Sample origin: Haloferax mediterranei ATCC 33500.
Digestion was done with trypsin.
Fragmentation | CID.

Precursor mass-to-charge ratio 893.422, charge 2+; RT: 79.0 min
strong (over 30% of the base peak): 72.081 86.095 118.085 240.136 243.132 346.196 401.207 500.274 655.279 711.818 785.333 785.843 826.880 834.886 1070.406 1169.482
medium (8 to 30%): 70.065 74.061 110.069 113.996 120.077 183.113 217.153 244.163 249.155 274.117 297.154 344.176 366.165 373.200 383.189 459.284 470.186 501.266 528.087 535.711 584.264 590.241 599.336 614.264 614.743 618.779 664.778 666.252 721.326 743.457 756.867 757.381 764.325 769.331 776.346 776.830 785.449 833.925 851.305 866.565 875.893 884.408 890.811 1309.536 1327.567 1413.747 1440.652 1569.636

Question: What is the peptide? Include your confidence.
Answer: C[Carbamidomethyl]IPHEMNGMVGTIEVV
Certainty: 99%

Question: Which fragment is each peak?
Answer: {"imm. P": 70.065, "imm. V": 72.081, "imm. T": 74.061, "imm. L/I": 86.095, "imm. H": 110.069, "y1": 118.085, "y2": 217.153, "internal IE": 243.132, "b2": 274.117, "internal TIE": 344.176, "y3": 346.196, "y4": 459.284, "b8^2": 470.186, "b9^2": 535.711, "y6-H2O": 599.336, "b12-H2O^2": 655.279, "b13-H2O^2": 711.818, "y14^2": 756.867, "b14-H2O^2": 776.346, "b14-NH3^2": 776.830, "b14^2": 785.333, "b15^2": 834.886, "p-H2O^2": 884.408, "b9": 1070.406, "b10": 1169.482, "b12-H2O": 1309.536, "b12": 1327.567, "b13": 1440.652}

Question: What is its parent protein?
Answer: Copper-binding plastocyanin like protein (pcy, I3R9L7), residues 158 to 173.

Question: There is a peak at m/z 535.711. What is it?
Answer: m/z 535.711 is due to b9^2, that is, the first 9 residues (CIPHEMNGM), charge 2+.

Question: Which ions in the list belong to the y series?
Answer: y1, y2, y3, y4 and y14.